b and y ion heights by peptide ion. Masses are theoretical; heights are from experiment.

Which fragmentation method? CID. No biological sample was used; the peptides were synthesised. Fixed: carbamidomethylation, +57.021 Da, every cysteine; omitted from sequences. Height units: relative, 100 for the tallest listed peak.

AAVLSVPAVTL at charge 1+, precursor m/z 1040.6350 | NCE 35
  mz=500.308 int=100 = y5
  mz=541.334 int=15 = b6
  mz=808.493 int=12 = b9
  mz=909.540 int=7 = b10
  mz=709.424 int=6 = b8
  mz=599.376 int=4 = y6
  mz=686.408 int=4 = y7
  mz=799.492 int=3 = y8
  mz=898.561 int=2 = y9
  mz=355.234 int=1 = b4

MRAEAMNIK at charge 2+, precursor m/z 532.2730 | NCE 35
  mz=804.349 int=100 = b7
  mz=917.433 int=75 = b8
  mz=690.306 int=30 = b6
  mz=776.397 int=29 = y7
  mz=288.149 int=22 = b2
  mz=488.229 int=22 = b4
  mz=505.280 int=18 = y4
  mz=576.317 int=18 = y5
  mz=559.266 int=11 = b5
  mz=260.197 int=10 = y2
  mz=402.678 int=10 = b7++
  mz=459.220 int=9 = b8++
  mz=374.240 int=8 = y3
  mz=466.753 int=5 = y8++
  mz=705.360 int=4 = y6
  mz=244.618 int=3 = b4++
  mz=359.186 int=2 = b3
  mz=388.702 int=2 = y7++
  mz=345.657 int=1 = b6++
  mz=353.184 int=1 = y6++

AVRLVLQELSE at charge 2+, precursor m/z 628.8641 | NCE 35
  mz=555.338 int=100 = b10++
  mz=1022.636 int=79 = b9
  mz=511.821 int=45 = b9++
  mz=780.509 int=30 = b7
  mz=235.092 int=26 = y2
  mz=909.552 int=26 = b8
  mz=455.279 int=24 = b8++
  mz=539.366 int=23 = b5
  mz=652.450 int=23 = b6
  mz=605.278 int=21 = y5
  mz=477.219 int=16 = y4
  mz=718.362 int=16 = y6
  mz=1109.668 int=11 = b10
  mz=440.298 int=6 = b4
  mz=327.214 int=5 = b3
  mz=348.177 int=5 = y3
  mz=930.514 int=5 = y8
  mz=593.346 int=4 = y10++
  mz=543.811 int=3 = y9++
  mz=817.430 int=2 = y7

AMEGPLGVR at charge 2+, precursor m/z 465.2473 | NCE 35
  mz=727.410 int=100 = y7
  mz=598.367 int=62 = y6
  mz=203.085 int=31 = b2
  mz=175.119 int=29 = y1
  mz=541.346 int=26 = y5
  mz=599.286 int=25 = b6
  mz=331.209 int=21 = y3
  mz=364.208 int=21 = y7++
  mz=332.127 int=19 = b3
  mz=429.729 int=12 = y8++
  mz=389.149 int=8 = b4
  mz=755.376 int=5 = b8
  mz=274.187 int=4 = y2
  mz=656.307 int=2 = b7
  mz=444.293 int=1 = y4

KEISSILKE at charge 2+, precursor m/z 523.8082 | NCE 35
  mz=771.461 int=100 = b7
  mz=918.514 int=58 = y8
  mz=458.261 int=32 = b4
  mz=789.472 int=32 = y7
  mz=276.155 int=26 = y2
  mz=658.377 int=25 = b6
  mz=676.388 int=19 = y6
  mz=899.556 int=18 = b8
  mz=371.229 int=14 = b3
  mz=389.239 int=14 = y3
  mz=459.761 int=14 = y8++
  mz=502.324 int=11 = y4
  mz=589.356 int=11 = y5
  mz=450.282 int=9 = b8++
  mz=258.145 int=5 = b2
  mz=545.293 int=2 = b5

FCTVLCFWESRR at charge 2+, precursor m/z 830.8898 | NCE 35
  mz=1486.661 int=100 = b11
  mz=677.340 int=82 = y10++
  mz=418.252 int=63 = y3
  mz=626.816 int=50 = y9++
  mz=757.356 int=50 = y11++
  mz=409.154 int=37 = b3
  mz=308.106 int=34 = b2
  mz=577.282 int=34 = y8++
  mz=1040.473 int=32 = y7
  mz=880.442 int=24 = y6
  mz=1243.527 int=24 = b9
  mz=733.374 int=21 = y5
  mz=1153.557 int=18 = y8
  mz=621.307 int=16 = b5
  mz=508.222 int=13 = b4
  mz=520.740 int=13 = y7++
  mz=781.337 int=13 = b6
  mz=547.295 int=11 = y4
  mz=1353.673 int=11 = y10
  mz=928.406 int=8 = b7
  mz=1114.485 int=8 = b8
  mz=331.220 int=5 = y2
  mz=743.834 int=5 = b11++
  mz=1252.625 int=5 = y9
  mz=440.725 int=3 = y6++

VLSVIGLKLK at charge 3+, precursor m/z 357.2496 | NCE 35
  mz=429.295 int=100 = y8++
  mz=485.837 int=21 = y9++
  mz=213.160 int=12 = b2
  mz=336.244 int=2 = y6++
  mz=558.397 int=2 = y5
  mz=671.481 int=2 = y6
  mz=385.779 int=1 = y7++

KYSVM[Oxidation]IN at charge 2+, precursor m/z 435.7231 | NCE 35
  mz=738.385 int=100 = b6
  mz=625.301 int=66 = b5
  mz=246.145 int=27 = y2
  mz=478.266 int=23 = b4
  mz=393.180 int=21 = y3
  mz=133.061 int=19 = y1
  mz=292.166 int=13 = b2
  mz=579.281 int=13 = y5
  mz=379.198 int=10 = b3
  mz=369.696 int=8 = b6++
  mz=313.154 int=6 = b5++
  mz=492.249 int=6 = y4

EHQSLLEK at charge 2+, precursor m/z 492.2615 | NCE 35
  mz=837.410 int=100 = b7
  mz=717.414 int=88 = y6
  mz=589.356 int=42 = y5
  mz=708.367 int=35 = b6
  mz=427.740 int=33 = y7++
  mz=419.209 int=29 = b7++
  mz=267.109 int=24 = b2
  mz=276.155 int=15 = y2
  mz=389.239 int=14 = y3
  mz=395.167 int=9 = b3
  mz=502.324 int=9 = y4
  mz=147.113 int=6 = y1
  mz=595.283 int=5 = b5
  mz=854.473 int=3 = y7